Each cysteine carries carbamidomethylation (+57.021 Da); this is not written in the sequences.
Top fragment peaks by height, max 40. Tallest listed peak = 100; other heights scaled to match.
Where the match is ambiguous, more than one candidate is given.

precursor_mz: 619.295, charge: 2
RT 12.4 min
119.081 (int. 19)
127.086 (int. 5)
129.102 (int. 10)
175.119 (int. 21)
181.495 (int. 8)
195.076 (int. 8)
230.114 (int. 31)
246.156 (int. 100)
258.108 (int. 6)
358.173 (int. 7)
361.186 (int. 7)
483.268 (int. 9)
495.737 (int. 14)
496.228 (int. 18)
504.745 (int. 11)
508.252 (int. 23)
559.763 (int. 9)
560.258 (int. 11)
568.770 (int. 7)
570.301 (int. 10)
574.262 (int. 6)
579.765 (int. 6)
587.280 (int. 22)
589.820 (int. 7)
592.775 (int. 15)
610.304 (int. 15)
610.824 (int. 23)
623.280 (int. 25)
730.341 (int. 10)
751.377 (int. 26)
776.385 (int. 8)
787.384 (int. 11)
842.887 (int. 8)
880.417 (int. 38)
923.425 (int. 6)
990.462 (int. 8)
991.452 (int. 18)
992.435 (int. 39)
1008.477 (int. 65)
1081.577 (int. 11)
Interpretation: TQQEKDFDAR (0.99)
Modifications: none
Elemental formula: C51H80N16O20
Monoisotopic mass: 1236.5735 Da
Share of listed intensity explained: 71%
Bond coverage: 9 of 9
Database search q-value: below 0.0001
Organism: Toxoplasma gondii
Order not fixed by the main ion series: none
Marked peaks: y1 at 175.119; b2 at 230.114; y2 at 246.156; QE internal at 258.108; b3 at 358.173; y3 at 361.186; y8-H2O++ at 495.737; y8-NH3++ at 496.228; y8++ at 504.745; y4 at 508.252; y9-H2O++ at 559.763; y9-NH3++ at 560.258; y9++ at 568.770; y5 at 623.280; b6 at 730.341; y6 at 751.377; y7 at 880.417; y8-H2O at 990.462; y8-NH3 at 991.452; b8 at 992.435; y8 at 1008.477

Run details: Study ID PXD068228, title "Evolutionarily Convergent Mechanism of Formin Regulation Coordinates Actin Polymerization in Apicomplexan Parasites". The sample originates from Toxoplasma gondii ME49. The proteins underwent trypsin digestion. Note that the instrument was Orbitrap Eclipse.